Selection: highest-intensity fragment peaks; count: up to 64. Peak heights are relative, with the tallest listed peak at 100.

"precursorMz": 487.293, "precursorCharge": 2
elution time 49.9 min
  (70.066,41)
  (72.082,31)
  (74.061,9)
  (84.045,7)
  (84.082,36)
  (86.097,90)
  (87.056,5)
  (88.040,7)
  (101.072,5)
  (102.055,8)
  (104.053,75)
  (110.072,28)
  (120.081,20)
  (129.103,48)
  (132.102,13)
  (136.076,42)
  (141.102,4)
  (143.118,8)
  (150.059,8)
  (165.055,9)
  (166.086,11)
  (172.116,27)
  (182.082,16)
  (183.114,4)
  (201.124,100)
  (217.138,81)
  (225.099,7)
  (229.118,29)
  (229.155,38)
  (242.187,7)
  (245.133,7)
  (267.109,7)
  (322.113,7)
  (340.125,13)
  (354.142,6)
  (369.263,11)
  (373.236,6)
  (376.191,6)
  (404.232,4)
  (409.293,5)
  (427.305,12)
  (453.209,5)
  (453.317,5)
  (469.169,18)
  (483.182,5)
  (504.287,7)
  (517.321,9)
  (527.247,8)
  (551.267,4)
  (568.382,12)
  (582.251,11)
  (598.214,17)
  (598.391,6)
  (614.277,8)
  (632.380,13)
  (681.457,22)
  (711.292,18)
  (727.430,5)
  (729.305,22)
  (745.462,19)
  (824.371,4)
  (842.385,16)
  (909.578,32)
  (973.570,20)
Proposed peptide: DILKKM[Oxidation]PL, 0.99
PTMs: oxidation on M6
Calculated mass: 972.5678 Da
Explained intensity: 44%
Cleavages seen: 6 of 7
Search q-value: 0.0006
Protein: Ras-related protein Rab-12 (RAB12, Q6IQ22)
Protein's organism: Homo sapiens
Peak annotations:
70.066 → imm(P)
84.082 → imm(K-NH3)
86.097 → imm(L/I)
88.040 → a1
104.053 → imm(M)
132.102 → y1
201.124 → a2
229.118 → b2
229.155 → y2
373.236 → y6++
376.191 → y3
404.232 → internal KKM[Oxidation]
504.287 → y4
568.382 → y5-CH4SO
598.391 → b5
632.380 → y5
745.462 → y6
973.570 → parent

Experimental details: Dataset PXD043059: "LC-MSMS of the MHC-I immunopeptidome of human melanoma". Sample origin: Homo sapiens. Conditions of this sample: extract: MHC class I immunoprecipitated peptides. No protease digestion was performed before the peptides were measured. The mass spectrometer used for acquisition was orbitrap.